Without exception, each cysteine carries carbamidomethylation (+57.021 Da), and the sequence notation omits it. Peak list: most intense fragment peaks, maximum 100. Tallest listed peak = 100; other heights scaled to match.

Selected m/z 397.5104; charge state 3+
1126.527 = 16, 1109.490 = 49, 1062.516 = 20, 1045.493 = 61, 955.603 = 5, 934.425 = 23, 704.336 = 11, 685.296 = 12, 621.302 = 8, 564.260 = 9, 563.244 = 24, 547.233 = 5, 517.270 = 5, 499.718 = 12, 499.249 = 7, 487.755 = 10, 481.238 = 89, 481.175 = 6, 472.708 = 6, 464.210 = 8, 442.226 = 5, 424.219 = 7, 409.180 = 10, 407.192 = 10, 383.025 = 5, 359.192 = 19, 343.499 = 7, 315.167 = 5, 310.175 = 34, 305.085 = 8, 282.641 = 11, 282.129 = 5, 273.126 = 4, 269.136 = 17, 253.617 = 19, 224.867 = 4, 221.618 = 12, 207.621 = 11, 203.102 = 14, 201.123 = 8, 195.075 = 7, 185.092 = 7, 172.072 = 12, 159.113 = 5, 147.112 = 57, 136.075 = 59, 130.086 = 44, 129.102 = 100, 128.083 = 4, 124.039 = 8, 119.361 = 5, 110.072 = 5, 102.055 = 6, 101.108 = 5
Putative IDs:
1. KTEM[Oxidation]GM[Oxidation]GNYK: 99%
Calculated mass: 1189.5107 Da; Bond coverage: 7 of 9; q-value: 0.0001; Observed mass: 1189.509 Da; Residues whose order the peaks leave open: K1-E3
Ion assignments:
* 101.108 = a1
* 102.055 = E immonium
* 129.102 = y1-H2O
* 130.086 = y1-NH3
* 136.075 = Y immonium
* 147.112 = y1
* 172.072 = int(GN)
* 253.617 = b4(2+)
* 273.126 = b5-H2O(2+)
* 282.129 = b5(2+)
* 310.175 = y2
* 359.192 = b3
* 407.192 = y3-NH3
* 424.219 = y3
* 442.226 = b4-CH4SO
* 464.210 = y4-NH3
* 481.238 = y4
* 499.249 = b5-CH4SO
* 563.244 = b5
* 621.302 = y6-CH4SO
* 685.296 = y6

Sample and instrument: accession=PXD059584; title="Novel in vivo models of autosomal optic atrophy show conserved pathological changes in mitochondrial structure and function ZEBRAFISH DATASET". Sample from Danio rerio. Sample conditions: material: larval heads. Peptides were generated by digestion with trypsin. The mass spectrometer was Q Exactive. Where isotope peaks gave a fragment's charge, it was converted to its singly charged m/z.